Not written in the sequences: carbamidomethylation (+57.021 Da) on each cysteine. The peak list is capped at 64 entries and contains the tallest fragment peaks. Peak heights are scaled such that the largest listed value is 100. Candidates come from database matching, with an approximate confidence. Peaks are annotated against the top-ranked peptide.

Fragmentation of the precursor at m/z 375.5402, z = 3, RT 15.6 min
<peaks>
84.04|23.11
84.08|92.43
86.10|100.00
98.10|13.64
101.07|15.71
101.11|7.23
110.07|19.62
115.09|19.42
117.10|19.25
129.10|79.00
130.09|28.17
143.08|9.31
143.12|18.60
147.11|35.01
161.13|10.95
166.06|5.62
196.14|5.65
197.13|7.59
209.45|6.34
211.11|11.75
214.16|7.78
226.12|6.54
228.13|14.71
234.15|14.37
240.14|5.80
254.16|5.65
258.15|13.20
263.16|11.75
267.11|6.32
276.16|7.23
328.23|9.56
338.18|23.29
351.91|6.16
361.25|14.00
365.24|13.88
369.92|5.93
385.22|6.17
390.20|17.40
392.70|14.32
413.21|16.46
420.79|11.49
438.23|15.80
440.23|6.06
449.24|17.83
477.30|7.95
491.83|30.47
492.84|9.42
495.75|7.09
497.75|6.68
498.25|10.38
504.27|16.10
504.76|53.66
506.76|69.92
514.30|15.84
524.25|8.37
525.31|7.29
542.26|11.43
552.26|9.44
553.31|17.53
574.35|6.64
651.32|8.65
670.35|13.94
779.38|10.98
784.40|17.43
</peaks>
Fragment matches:
  84.04 E-H2O immonium
  84.08 K-NH3 immonium
  86.10 L/I immonium
  101.07 Q immonium
  101.11 K immonium
  110.07 H immonium
  129.10 y1-H2O
  130.09 y1-NH3
  147.11 y1
  211.11 b2-NH3
  228.13 b2
  258.15 y2-H2O
  276.16 y2
  392.70 y6++
  413.21 y3
  438.23 b4-NH3
  449.24 y7++
  504.27 y8-H2O++
  504.76 y8-NH3++
  524.25 y4-H2O
  542.26 y4
  670.35 y5
  784.40 y6
Likeliest peptide: VQLNKEHEK
Confidence: firm, 99%
Modifications: none; Molecular formula: C48H81N15O16; Theoretical neutral mass: 1123.5986 Da; Mass error: +0.2 ppm; Share of listed intensity explained: 56%; Bonds covered: 7 of 8; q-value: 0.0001; Neutral mass: 1123.599 Da; Order not fixed by the main ion series: V1-Q2

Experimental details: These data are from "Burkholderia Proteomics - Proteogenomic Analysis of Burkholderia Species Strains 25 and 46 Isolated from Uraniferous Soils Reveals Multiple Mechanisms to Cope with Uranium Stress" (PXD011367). The specimen is from Burkholderia sp. H5.7(2011). Sample details: strain: SRS-46; genome: SAMN08567954; material: cells; treatment: untreated (no uranium); dose: 0 µM uranium; time: 1 day; medium: 4 M medium with 0.04% yeast extract. Protease used: trypsin. Acquired on Q Exactive.